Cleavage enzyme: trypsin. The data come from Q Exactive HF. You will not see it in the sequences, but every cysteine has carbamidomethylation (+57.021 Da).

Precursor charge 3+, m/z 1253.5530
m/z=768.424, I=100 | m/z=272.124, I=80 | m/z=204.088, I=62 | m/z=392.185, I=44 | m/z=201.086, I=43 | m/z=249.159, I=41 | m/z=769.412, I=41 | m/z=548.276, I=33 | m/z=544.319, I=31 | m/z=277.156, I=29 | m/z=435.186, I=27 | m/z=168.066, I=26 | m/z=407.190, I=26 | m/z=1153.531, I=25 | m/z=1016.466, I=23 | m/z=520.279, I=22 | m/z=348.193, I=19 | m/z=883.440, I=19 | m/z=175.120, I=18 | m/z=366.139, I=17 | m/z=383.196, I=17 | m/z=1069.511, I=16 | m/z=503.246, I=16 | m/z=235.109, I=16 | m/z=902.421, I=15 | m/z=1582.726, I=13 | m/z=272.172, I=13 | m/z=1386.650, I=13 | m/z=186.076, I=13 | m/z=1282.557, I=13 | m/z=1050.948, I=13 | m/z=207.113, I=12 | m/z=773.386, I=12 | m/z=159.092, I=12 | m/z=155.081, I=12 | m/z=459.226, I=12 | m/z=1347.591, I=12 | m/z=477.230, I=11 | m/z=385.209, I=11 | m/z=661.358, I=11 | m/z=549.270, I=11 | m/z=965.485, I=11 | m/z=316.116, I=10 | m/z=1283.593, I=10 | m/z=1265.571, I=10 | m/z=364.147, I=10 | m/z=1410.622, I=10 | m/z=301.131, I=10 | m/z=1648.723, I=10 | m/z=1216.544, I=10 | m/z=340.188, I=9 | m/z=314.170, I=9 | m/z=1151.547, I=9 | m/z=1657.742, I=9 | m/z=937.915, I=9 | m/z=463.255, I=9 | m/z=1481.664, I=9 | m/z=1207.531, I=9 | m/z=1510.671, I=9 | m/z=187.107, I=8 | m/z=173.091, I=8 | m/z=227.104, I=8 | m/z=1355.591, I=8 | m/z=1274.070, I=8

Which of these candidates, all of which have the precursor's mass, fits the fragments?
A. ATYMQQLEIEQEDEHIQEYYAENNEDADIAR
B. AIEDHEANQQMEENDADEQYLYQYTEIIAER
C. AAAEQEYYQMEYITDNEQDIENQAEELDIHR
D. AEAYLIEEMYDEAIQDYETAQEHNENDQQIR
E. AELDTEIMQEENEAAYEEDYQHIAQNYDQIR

AEAYLIEEMYDEAIQDYETAQEHNENDQQIR (D). Totals of matched b and y ions: 3 for A, 2 for B, 1 for C, 16 for D and 3 for E.

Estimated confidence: high, 99%
Peak annotations: a2 173.091; y1 175.120; b2 201.086; b3 272.124; int(EAI) 314.170; int(AYL) 348.193; int(EAY) 364.147; a4 407.190; b4 435.186; int(EAYL) 477.230; y4 544.319; b5 548.276; b6 661.358; y6 773.386; y7 902.421; y15 2+ 937.915; y8 1016.466; y17-NH3 2+ 1050.948; y9 1153.531; y20-NH3 2+ 1207.531; y10-NH3 1265.571; y10 1282.557; y11 1410.622; y12 1481.664; b13-H2O 1510.671; y13 1582.726